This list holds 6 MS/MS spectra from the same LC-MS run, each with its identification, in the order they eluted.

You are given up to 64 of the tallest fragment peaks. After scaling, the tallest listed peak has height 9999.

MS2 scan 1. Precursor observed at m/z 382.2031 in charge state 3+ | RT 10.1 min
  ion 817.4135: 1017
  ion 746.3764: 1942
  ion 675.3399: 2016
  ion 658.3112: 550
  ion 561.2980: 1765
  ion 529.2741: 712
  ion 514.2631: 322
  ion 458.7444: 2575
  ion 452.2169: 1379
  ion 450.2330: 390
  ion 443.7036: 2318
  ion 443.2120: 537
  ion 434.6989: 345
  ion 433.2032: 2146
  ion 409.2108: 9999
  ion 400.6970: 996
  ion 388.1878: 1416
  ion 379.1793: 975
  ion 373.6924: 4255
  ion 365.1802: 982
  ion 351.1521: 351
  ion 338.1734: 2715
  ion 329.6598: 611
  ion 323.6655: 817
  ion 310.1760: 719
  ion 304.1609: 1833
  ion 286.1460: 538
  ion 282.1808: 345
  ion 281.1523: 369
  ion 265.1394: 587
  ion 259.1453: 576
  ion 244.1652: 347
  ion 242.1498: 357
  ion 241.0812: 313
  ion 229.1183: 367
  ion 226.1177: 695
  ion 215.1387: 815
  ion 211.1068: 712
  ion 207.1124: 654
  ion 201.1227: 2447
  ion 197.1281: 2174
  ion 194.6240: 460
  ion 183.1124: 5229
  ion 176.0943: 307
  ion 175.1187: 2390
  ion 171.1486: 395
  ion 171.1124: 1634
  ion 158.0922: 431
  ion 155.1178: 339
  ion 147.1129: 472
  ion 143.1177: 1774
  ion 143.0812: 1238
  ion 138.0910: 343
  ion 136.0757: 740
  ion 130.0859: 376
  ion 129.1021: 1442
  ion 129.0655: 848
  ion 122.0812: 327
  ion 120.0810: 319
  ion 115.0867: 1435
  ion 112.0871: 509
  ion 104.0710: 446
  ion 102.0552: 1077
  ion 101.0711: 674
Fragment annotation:
175.1187,y1
304.1609,y2
433.2032,y3
561.2980,y4
281.1523,y4 2+
675.3399,y5
338.1734,y5 2+
746.3764,y6
373.6924,y6 2+
817.4135,y7
409.2108,y7 2+
458.7444,y8 2+
229.1183,b2
158.0922,y1-NH3
658.3112,y5-NH3
329.6598,y5-NH3 2+
365.1802,y6-NH3 2+
400.6970,y7-NH3 2+
450.2330,y8-NH3 2+
211.1068,b2-H2O
310.1760,b3-H2O
102.0552,a1
201.1227,a2
115.0867,internal AA-CO
143.0812,internal AA
143.1177,internal VA-CO
171.1124,internal VA
242.1498,internal VAA
112.0871,immonium R-NH3
Rank 1: EVVAANKEER (prob. 99%)
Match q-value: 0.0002; Precursor neutral mass: 1143.587 Da; Order not fixed by the main ion series: E1-V2

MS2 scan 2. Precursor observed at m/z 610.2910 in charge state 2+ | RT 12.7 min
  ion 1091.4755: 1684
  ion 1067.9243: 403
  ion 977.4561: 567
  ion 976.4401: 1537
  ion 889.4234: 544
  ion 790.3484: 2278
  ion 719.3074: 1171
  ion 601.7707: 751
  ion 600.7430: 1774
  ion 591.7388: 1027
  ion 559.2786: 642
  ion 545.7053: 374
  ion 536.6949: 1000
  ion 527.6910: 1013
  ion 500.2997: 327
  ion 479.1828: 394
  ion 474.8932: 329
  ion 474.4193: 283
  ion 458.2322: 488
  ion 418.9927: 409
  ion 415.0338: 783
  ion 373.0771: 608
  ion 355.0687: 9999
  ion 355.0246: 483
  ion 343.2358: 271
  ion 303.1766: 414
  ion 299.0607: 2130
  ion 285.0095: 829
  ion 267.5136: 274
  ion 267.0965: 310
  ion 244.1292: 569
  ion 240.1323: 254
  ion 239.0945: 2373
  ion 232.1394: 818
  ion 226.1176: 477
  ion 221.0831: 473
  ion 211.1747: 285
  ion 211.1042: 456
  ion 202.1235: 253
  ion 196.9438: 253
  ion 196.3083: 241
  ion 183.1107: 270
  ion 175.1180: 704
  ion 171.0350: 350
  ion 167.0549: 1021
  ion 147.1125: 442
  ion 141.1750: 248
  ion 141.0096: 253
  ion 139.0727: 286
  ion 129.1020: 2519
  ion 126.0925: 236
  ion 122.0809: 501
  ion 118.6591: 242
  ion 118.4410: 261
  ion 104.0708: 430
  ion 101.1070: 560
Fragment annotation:
175.1180,y1
232.1394,y2
458.2322,y4
559.2786,y5
719.3074,y6
790.3484,y7
889.4234,y8
976.4401,y9
1091.4755,y10
244.1292,b2
226.1176,b2-H2O
101.1070,a1
601.7707,precursor-NH3 2+
Rank 1: KDSVAC[+57.0215]TPEGR (prob. 99%)
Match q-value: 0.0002; Precursor neutral mass: 1218.567 Da; Order not fixed by the main ion series: P8-E9

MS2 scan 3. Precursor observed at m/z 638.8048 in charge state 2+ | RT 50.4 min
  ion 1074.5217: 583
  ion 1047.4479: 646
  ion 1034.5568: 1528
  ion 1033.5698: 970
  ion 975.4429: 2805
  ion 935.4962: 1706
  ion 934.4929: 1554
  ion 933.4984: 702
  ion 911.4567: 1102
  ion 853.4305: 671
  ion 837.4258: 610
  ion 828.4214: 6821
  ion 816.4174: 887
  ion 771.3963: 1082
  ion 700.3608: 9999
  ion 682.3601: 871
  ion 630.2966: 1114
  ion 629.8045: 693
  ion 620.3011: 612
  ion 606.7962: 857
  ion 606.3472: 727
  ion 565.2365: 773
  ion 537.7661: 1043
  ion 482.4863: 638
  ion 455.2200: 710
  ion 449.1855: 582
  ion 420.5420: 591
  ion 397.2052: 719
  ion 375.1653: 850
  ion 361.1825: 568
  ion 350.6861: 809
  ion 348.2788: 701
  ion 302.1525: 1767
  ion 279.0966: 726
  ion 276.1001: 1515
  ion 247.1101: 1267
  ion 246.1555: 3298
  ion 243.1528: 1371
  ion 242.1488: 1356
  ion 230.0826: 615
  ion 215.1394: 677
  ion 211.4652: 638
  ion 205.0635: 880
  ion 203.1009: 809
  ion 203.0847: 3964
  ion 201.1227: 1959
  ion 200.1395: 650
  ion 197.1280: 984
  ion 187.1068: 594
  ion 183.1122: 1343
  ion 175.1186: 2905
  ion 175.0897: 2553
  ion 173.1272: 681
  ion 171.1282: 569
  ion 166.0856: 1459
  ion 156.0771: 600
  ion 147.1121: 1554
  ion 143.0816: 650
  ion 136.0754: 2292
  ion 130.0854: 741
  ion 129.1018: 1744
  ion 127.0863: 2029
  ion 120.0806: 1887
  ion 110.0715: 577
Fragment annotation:
175.1186,y1
246.1555,y2
361.1825,y3
700.3608,y6
350.6861,y6 2+
771.3963,y7
828.4214,y8
1074.5217,y10
537.7661,y10 2+
203.0847,b2
302.1525,b3
449.1855,b4
911.4567,y9-CH4SO
175.0897,a2
629.8045,precursor-H2O 2+
630.2966,precursor-NH3 2+
205.0635,internal M[+15.9949]G
247.1101,internal VM[+15.9949]
276.1001,internal M[+15.9949]GA
Rank 1: AMVM[+15.9949]GAPLEDAR (prob. 99%)
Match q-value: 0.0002; Precursor neutral mass: 1275.595 Da; Order not fixed by the main ion series: A1-M2, P7-E9

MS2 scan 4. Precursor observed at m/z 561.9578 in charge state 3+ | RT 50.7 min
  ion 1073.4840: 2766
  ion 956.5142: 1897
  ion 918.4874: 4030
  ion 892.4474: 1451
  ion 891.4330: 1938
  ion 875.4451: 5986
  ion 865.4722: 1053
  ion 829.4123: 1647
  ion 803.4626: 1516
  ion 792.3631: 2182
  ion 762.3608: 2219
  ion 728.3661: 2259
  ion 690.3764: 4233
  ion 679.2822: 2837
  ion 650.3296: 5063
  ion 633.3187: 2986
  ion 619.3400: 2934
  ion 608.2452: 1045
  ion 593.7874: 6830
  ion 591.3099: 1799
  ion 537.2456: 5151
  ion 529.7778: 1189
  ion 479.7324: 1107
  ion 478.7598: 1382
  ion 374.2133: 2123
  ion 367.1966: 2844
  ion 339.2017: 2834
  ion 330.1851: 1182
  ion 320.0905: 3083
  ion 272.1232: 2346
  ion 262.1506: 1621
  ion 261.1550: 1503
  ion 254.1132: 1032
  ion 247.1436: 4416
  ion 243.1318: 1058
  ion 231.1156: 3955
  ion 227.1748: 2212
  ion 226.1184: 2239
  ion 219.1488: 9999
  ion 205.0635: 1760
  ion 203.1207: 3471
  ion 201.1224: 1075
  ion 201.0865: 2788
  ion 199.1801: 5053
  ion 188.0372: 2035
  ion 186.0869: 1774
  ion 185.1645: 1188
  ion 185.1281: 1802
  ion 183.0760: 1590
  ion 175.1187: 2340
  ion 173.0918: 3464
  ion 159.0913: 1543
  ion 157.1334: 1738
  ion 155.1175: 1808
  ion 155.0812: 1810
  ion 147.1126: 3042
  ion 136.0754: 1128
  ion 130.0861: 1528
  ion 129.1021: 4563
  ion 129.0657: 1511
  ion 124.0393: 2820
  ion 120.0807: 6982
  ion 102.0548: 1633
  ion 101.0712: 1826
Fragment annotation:
147.1126,y1
261.1550,y2
591.3099,y6
728.3661,y7
829.4123,y8
479.7324,y9 2+
1073.4840,y10
537.2456,y10 2+
593.7874,y11 2+
650.3296,y12 2+
201.0865,b2
272.1232,b3
129.1021,y1-H2O
130.0861,y1-NH3
183.0760,b2-H2O
254.1132,b3-H2O
367.1966,b4-H2O
102.0548,a1
173.0918,a2
Rank 1: EAALLIDETHSTAANK (prob. 99%)
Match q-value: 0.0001; Precursor neutral mass: 1682.852 Da; Order not fixed by the main ion series: E1-A2, S11-A14

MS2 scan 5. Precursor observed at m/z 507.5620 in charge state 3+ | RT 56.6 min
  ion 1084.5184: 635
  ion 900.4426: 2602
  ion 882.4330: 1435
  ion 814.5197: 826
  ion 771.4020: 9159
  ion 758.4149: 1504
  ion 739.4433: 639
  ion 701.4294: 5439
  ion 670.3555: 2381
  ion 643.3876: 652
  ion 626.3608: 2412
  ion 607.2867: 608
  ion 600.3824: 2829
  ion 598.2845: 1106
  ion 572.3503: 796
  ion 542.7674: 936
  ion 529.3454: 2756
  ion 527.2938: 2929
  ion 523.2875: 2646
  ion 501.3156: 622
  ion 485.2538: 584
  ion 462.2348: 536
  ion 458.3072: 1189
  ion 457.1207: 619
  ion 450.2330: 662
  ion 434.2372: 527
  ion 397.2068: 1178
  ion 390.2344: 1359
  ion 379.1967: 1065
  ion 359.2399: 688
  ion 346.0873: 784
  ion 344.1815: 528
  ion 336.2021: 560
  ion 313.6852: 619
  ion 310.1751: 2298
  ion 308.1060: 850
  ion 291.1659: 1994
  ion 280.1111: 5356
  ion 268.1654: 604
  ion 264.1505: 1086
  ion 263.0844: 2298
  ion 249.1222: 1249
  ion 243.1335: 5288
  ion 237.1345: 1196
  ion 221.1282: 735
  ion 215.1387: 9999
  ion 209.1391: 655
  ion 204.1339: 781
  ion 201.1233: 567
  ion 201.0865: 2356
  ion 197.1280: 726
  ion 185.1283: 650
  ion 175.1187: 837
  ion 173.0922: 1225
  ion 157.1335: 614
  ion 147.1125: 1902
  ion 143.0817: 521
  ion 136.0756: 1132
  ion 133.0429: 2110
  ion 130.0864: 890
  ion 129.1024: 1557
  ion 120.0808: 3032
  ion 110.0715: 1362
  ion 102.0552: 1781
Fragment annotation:
147.1125,y1
204.1339,y2
291.1659,y3
390.2344,y4
527.2938,y5
264.1505,y5 2+
626.3608,y6
313.6852,y6 2+
739.4433,y7
485.2538,y9 2+
1084.5184,y10
542.7674,y10 2+
607.2867,y11 2+
308.1060,b2
129.1024,y1-H2O
130.0864,y1-NH3
598.2845,y11-H2O 2+
133.0429,a1
280.1111,a2
336.2021,internal VHV
346.0873,internal DDD
102.0552,immonium E
110.0715,immonium H
120.0808,immonium F
Rank 1: C[+57.0215]FEDDDIVHVSGK (prob. 99%)
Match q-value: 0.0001; Precursor neutral mass: 1519.664 Da; Order not fixed by the main ion series: C1-F2
Probable second peptide in the scan: LETFGGVYK (2+, m/z 507.27): b2 243.1335, y2 310.1751, b3 344.1815, y5 523.2875, y6 670.3555, y7 771.4020, y8 900.4426

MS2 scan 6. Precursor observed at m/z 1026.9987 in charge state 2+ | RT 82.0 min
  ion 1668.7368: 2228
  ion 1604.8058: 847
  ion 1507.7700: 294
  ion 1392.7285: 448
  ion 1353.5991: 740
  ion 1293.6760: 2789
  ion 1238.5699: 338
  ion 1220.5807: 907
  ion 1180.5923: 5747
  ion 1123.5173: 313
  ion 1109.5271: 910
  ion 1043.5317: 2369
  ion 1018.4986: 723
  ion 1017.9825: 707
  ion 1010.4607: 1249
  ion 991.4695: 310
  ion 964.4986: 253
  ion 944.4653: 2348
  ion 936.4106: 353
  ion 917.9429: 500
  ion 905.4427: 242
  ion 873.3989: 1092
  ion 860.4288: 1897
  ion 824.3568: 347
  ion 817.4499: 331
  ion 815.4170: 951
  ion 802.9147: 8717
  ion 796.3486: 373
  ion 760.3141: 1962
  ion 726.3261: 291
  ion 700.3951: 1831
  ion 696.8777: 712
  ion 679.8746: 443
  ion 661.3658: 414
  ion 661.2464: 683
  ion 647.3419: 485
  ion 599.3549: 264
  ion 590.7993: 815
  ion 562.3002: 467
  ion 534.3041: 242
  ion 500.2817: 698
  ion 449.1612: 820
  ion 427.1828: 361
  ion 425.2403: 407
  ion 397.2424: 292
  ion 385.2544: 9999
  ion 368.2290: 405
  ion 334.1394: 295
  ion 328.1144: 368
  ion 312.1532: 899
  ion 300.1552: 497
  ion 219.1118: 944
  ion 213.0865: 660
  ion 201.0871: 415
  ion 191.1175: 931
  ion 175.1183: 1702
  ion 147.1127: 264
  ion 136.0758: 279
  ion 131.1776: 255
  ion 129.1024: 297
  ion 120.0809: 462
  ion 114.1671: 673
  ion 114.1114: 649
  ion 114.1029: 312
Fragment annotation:
175.1183,y1
385.2544,y3
500.2817,y4
599.3549,y5
700.3951,y6
815.4170,y7
944.4653,y8
1043.5317,y9
1180.5923,y10
590.7993,y10 2+
1293.6760,y11
647.3419,y11 2+
1392.7285,y12
696.8777,y12 2+
1507.7700,y13
1604.8058,y14
802.9147,y14 2+
860.4288,y15 2+
917.9429,y16 2+
991.4695,y17 2+
219.1118,b2
334.1394,b3
449.1612,b4
661.2464,b6
760.3141,b7
873.3989,b8
1010.4607,b9
1109.5271,b10
1238.5699,b11
1353.5991,b12
1668.7368,b15
368.2290,y3-NH3
191.1175,a2
1017.9825,precursor-H2O 2+
213.0865,internal DP
312.1532,internal PDV
328.1144,internal DDP
425.2403,internal PDVI
427.1828,internal DPDV
562.3002,internal PDVIH
661.3658,internal PDVIHV
120.0809,immonium F
Rank 1: AFDDPDVIHVEDTVDPIR (prob. 99%)
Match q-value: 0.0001; Precursor neutral mass: 2051.983 Da; Order not fixed by the main ion series: P16-I17

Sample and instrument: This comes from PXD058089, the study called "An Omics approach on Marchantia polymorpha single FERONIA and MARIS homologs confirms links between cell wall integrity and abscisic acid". Sample: Marchantia polymorpha. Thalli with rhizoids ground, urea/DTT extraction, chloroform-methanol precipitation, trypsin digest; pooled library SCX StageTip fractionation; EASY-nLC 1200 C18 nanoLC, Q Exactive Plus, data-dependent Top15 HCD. Sample conditions: run type: fraction series; material: thallus with rhizoids; pooled conditions: Tak-1, Tak-2, Mpfer-1, Mpmri-1; extract: strong cation exchange fractionation; fraction: SCX fraction 6. The peptides result from digestion with trypsin. Spectra were recorded on Q Exactive Plus using HCD fragmentation.